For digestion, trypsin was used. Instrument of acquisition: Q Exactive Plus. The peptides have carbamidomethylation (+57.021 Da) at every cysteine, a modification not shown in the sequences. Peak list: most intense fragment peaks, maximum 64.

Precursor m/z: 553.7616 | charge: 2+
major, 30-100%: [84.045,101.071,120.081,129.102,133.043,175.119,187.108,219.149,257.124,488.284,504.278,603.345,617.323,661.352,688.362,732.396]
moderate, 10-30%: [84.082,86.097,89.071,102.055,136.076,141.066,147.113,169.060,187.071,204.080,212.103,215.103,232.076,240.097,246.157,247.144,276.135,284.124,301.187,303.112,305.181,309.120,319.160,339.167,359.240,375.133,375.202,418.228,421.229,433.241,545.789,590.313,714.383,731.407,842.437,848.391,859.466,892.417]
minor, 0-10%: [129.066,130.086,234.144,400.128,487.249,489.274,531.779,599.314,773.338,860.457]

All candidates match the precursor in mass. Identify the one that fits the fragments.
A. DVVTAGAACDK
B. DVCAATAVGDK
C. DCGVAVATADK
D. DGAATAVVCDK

(B)

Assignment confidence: almost certain
Fragment ions:
84.08 immonium K-NH3
129.10 y1-H2O
130.09 y1-NH3
133.04 immonium C(cam)
147.11 y1
187.11 a2
215.10 b2
303.11 int(CAA)
319.16 y3
375.13 b3
418.23 y4
487.25 y10-H2O^2+
489.27 y5
590.31 y6
661.35 y7
714.38 y8-H2O
732.40 y8
892.42 y9